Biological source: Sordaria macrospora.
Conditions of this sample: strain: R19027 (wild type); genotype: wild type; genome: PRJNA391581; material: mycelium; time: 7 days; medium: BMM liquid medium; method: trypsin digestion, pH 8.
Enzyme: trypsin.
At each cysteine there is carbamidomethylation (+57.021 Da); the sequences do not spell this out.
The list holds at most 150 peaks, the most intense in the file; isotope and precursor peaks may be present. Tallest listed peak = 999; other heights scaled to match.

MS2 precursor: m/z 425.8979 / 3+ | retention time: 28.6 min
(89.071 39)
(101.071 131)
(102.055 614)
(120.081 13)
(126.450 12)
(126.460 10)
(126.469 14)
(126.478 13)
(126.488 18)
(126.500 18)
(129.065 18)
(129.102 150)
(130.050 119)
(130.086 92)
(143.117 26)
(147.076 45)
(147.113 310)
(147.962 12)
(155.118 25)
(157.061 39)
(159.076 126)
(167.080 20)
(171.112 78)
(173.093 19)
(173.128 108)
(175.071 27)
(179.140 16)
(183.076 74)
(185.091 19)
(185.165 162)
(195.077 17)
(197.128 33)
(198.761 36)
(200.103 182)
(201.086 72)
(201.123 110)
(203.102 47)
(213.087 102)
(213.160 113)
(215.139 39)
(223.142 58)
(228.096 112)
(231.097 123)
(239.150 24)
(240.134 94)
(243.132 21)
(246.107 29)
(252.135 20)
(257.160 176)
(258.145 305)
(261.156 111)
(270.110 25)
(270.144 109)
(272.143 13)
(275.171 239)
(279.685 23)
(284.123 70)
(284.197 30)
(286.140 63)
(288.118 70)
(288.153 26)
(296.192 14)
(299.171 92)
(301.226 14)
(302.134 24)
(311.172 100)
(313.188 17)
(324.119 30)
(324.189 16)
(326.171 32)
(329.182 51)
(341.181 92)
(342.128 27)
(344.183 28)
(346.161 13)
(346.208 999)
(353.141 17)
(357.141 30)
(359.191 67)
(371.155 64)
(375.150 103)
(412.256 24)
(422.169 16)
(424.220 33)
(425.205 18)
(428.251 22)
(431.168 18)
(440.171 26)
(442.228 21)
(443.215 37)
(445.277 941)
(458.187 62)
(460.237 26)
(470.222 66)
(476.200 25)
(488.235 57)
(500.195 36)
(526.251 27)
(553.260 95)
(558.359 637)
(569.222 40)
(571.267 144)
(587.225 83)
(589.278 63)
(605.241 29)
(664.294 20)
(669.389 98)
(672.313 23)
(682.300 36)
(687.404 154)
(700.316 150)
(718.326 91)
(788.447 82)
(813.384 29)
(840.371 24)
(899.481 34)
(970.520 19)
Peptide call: LSSAETELVAQK
Match confidence: 99%
Modified residues: none
Chemical formula: C54H94N14O21
Mass error: +0.1 ppm
Intensity explained: 82%
Protein match: Uncharacterized protein (SMACR_03465, A0A8S8ZXP4)
Protein's organism: Sordaria macrospora
Precursor neutral mass: 1274.672 Da
Order taken from the database: L1-S2
Labelled peaks:
- 101.071: immonium Q
- 102.055: immonium E
- 129.102: y1-H2O
- 130.086: y1-NH3
- 143.117: internal VA-CO
- 147.076: internal SS-CO
- 147.113: y1
- 157.061: internal SS-H2O
- 159.076: internal SA
- 171.112: internal VA
- 173.093: internal AE-CO
- 173.128: a2
- 175.071: internal SS
- 183.076: internal AE-H2O
- 185.165: internal LV-CO
- 200.103: internal AQ
- 201.086: internal AE
- 201.123: b2
- 203.102: internal ET-CO
- 213.087: internal ET-H2O
- 213.160: internal LV
- 215.139: internal EL-CO
- 223.142: y4++
- 228.096: internal SSA-H2O
- 231.097: internal ET
- 243.132: internal EL
- 246.107: internal SSA
- 257.160: y2-H2O
- 258.145: y2-NH3
- 270.110: internal SAE-H2O
- 270.144: b3-H2O
- 275.171: y2
- 279.685: y5++
- 284.123: internal AET-H2O
- 284.197: internal LVA
- 288.118: internal SAE
- 288.153: b3
- 299.171: internal VAQ
- 302.134: internal AET
- 326.171: internal TEL-H2O
- 329.182: y3-NH3
- 341.181: b4-H2O
- 344.183: internal TEL
- 346.208: y3
- 359.191: b4
- 375.150: internal SSAE
- 412.256: internal LVAQ
- 428.251: y4-NH3
- 445.277: y4
- 460.237: a5
- 470.222: b5-H2O
- 488.235: b5
- 558.359: y5
- 571.267: b6-H2O
- 589.278: b6
- 669.389: y6-H2O
- 687.404: y6
- 700.316: b7-H2O
- 718.326: b7
- 788.447: y7
- 899.481: y8-H2O
- 970.520: y9-H2O